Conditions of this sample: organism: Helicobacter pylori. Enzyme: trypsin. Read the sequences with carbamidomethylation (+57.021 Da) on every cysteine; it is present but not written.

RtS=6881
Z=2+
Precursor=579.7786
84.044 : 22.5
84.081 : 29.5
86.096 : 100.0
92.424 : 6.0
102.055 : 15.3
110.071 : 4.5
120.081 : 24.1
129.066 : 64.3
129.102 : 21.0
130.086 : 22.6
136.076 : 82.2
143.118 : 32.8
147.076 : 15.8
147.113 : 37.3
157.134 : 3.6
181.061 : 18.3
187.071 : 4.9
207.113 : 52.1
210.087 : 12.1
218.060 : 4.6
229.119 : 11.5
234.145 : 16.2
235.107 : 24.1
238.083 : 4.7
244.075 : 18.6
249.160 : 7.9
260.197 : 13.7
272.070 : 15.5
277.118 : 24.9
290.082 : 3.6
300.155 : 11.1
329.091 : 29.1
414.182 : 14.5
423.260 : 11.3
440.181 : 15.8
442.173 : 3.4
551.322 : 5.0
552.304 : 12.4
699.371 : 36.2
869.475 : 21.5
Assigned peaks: 86.096 imm L/I | 136.076 imm Y | 147.113 y1 | 699.371 y5 | 84.081 imm K-17 | 329.091 b3-18 | 277.118 int. FE | 120.081 imm F | 130.086 y1-17 | 84.044 imm E-18 | 869.475 y7 | 129.102 y1-18 | 440.181 int. FEY | 272.070 b2-18 | 102.055 a1 | 260.197 y2 | 552.304 y4 | 423.260 y3 | 218.060 int. CG | 290.082 b2 | 442.173 b4-18
Proposed peptide: ECGIFEYIK - 0.99
Mass error: -0.0 ppm; Intensity explained: 62%; Bonds covered: 6 of 8; Protein: Succinyl-diaminopimelate desuccinylase (dapE, O25002); Position in protein: 20-28; Neutral mass: 1157.543 Da; Order not fixed by the main ion series: E1-C2, G3-I4